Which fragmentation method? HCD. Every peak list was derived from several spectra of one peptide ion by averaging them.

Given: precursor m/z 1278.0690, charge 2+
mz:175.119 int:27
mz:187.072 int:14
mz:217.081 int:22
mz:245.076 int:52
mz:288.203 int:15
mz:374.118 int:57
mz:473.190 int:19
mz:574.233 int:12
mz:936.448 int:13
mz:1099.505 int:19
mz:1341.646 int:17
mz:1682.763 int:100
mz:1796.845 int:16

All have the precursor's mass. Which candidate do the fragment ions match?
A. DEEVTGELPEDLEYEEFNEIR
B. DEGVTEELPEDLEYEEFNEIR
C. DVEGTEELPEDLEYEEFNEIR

Select A (DEEVTGELPEDLEYEEFNEIR). Matched b and y ions per candidate: 10 for A, 7 for B and 6 for C.

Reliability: confident, 99%
Marked peaks: 1682.763 -> y13; 374.118 -> b3; 245.076 -> b2; 175.119 -> y1; 217.081 -> a2; 1099.505 -> b10; 473.190 -> b4; 1341.646 -> y10; 288.203 -> y2; 187.072 -> internal GE; 936.448 -> y7; 574.233 -> b5